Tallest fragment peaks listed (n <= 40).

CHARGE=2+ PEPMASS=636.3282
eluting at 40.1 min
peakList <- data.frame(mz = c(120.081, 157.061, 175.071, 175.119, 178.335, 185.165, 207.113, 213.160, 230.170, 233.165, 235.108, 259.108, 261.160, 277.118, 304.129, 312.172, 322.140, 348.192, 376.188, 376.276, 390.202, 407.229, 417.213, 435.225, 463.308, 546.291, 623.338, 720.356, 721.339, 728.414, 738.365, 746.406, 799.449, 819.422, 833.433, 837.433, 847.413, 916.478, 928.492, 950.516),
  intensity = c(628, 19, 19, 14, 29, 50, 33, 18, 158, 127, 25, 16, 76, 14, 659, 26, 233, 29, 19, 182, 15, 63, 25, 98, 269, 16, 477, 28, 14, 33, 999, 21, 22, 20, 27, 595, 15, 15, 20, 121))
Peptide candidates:
#1 SSFLVDC[Carbamidomethyl]SK[TMT6plex] 99%
PTMs: carbamidomethylation on C7 and a TMT 6/10/11-plex tag on K9
Calculated monoisotopic mass: 1270.6430 Da
Error: -0.9 ppm
Bond coverage: 7 of 8
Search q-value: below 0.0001
Protein: Filamin-B (FLNB, O75369)
Taxon: Homo sapiens
Neutral mass: 1270.642 Da
Order not shown by the fragments: none
Fragment annotation: F immonium = 120.081; b2-H2O = 157.061; b2 = 175.071; int(LV-CO) = 185.165; int(SF-CO) = 207.113; int(LV) = 213.160; intact tag = 230.170; int(FL-CO) = 233.165; int(SF) = 235.108; int(FL) = 261.160; b3-H2O = 304.129; b3 = 322.140; int(SFL) = 348.192; y1 = 376.276; a4 = 407.229; b4-H2O = 417.213; b4 = 435.225; y2 = 463.308; y3 = 623.338; y4-H2O = 720.356; y4-NH3 = 721.339; y4 = 738.365; y5-H2O = 819.422; y5 = 837.433; y6 = 950.516

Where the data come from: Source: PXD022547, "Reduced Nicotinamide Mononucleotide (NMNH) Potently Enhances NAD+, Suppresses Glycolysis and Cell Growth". Source species: Homo sapiens. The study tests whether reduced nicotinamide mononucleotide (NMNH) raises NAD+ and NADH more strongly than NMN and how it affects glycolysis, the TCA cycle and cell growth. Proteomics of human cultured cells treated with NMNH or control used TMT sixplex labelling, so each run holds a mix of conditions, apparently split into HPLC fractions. Sample details: material: cultured cells. Proteins were digested with trypsin. Instrument: Orbitrap Fusion Lumos; fragmentation: HCD.